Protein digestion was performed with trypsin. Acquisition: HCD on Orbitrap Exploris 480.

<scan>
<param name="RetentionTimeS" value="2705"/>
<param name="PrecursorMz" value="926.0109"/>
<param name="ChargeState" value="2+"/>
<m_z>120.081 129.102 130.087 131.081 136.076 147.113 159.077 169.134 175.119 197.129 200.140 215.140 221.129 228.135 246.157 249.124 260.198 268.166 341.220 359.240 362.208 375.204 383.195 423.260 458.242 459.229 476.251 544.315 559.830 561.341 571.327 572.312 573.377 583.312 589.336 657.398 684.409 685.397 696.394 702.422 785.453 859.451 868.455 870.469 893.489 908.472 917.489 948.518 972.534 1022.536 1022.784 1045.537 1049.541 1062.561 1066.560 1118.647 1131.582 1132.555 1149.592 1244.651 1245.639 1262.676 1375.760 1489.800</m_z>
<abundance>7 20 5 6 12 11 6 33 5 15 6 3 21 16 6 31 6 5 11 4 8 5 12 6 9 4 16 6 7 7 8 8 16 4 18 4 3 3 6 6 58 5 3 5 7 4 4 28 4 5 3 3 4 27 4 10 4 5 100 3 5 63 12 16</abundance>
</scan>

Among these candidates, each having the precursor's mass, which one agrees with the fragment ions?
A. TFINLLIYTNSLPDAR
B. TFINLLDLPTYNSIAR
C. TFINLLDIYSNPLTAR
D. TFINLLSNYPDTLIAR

Candidate D: TFINLLSNYPDTLIAR. Number of matched b and y ions: 13 for A, 12 for B, 11 for C and 17 for D.

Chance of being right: 99%
Peaks accounted for:
1149.59  y10
1262.68  y11
785.45  y7
249.12  b2
948.52  y8
1062.56  y9
221.13  a2
589.34  b5
476.25  b4
1489.80  y13
228.14  int IN
573.38  y5
197.13  int TL-H2O
136.08  imm(Y)
1375.76  y12
341.22  int INL
458.24  b4-H2O
571.33  b5-H2O
572.31  b5-NH3
362.21  b3
561.34  a5
120.08  imm(F)
246.16  y2
702.42  b6
200.14  int IN-CO
1132.56  y10-NH3
1245.64  y11-NH3
375.20  int FIN
175.12  y1
359.24  y3
1066.56  b9
917.49  prec-NH3 2+
1131.58  y10-H2O
459.23  b4-NH3
1049.54  b9-NH3
684.41  b6-H2O
215.14  int TL
1045.54  y9-NH3
685.40  b6-NH3